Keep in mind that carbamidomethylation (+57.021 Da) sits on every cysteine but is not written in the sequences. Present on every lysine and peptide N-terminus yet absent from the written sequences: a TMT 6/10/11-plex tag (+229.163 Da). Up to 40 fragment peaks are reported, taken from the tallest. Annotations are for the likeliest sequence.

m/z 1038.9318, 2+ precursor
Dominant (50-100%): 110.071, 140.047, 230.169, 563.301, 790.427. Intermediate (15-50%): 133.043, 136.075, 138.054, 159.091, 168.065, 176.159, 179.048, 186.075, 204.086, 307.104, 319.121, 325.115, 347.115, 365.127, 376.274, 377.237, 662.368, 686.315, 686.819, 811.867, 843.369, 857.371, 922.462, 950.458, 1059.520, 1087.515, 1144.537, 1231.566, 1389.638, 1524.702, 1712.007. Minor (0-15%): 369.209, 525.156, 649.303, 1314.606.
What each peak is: 110.071 = Imm-H; 133.043 = Imm-C(cam); 136.075 = Imm-Y; 159.091 = Imm-W; 179.048 = y1; 230.169 = intact tag; 347.115 = y2-H2O; 365.127 = y2; 377.237 = b1; 525.156 = y3; 563.301 = b3; 662.368 = b4; 686.315 = b11-H2O²⁺; 790.427 = b5; 922.462 = a6; 950.458 = b6; 1059.520 = a7; 1087.515 = b7; 1144.537 = b8; 1231.566 = b9; 1314.606 = b10-H2O; 1389.638 = b11
Proposed peptide: FADVQCHGSTGYCWC
Assignment confidence: confident, 99%
Mods: only the fixed ones
Precursor error: -0.0 ppm
Explained intensity: 62%
Bond coverage: 12 of 14
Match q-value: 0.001
Source protein: Thyroglobulin type-1 domain-containing protein (NEMVEDRAFT_v1g113598, A7SCV6)
Residues: 86-100
Organism: Nematostella vectensis
Residues whose order the peaks leave open: A2-D3, T10-G11

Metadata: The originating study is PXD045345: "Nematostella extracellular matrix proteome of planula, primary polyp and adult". The specimen is from Nematostella vectensis. The proteins were cleaved with trypsin. The instrument used was Q Exactive.